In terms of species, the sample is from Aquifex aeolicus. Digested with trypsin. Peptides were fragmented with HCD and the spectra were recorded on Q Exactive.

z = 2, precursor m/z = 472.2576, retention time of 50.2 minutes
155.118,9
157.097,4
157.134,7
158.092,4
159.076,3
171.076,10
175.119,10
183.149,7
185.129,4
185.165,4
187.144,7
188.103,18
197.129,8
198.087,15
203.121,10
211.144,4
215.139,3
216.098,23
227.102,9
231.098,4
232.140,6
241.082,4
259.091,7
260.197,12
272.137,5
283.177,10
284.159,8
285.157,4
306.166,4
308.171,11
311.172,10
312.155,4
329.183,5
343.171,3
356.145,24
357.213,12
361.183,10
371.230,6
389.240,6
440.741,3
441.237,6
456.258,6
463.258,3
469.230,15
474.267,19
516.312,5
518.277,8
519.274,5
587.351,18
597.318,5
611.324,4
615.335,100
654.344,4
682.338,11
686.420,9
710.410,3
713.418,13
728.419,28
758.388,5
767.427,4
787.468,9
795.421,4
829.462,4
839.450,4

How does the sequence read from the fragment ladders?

With m/z 472.2576 and charge 2+, the precursor has a neutral mass of 942.501 Da.

Starting from water plus a proton (19.018), the y series reads from the C-terminus:
y2 260.197: +241.179 = a gap that fits K + L/I (order open)
y3 389.240: +129.043 = E
y4 518.277: +129.037 = E
y5 615.335: +97.058 = P
y6 728.419: +113.084 = L/I
y7 829.462: +101.043 = T
Gap between the last y ion and the whole peptide (MH+): 114.05 = N

The b-ion series, read from the N-terminus, with a start of 1.007 (one proton):
b2 216.098: +215.091 = a gap that fits N + T, or Q + S (order open)
b3 329.183: +113.085 = L/I

These singly charged ions give only part of the sequence: NTLPEE{241.179}. I and L are not distinguished.

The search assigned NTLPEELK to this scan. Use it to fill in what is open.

LK accounts for the 241.179 gap (calc. 241.179).
Peptide mass: 942.502 Da (calculated).

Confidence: 99%
Matched peaks:
260.197 → y2
389.240 → y3
518.277 → y4
615.335 → y5
308.171 → y5++
728.419 → y6
829.462 → y7
216.098 → b2
329.183 → b3
371.230 → y3-H2O
710.410 → y6-H2O
198.087 → b2-H2O
311.172 → b3-H2O
312.155 → b3-NH3
188.103 → a2
463.258 → precursor-H2O++
183.149 → int(LP-CO)
187.144 → int(TL-CO)
197.129 → int(TL-H2O)
211.144 → int(LP)
215.139 → int(TL)
227.102 → int(PE)
356.145 → int(PEE)
441.237 → int(TLPE)
469.230 → int(LPEE)
Apparently also in the isolation window: EEVLIEGR, 2+, precursor 472.76. Ions: y1 175.119, y2 232.140, b2 259.091, y3 361.183, y4 474.267, y5 587.351, y6 686.420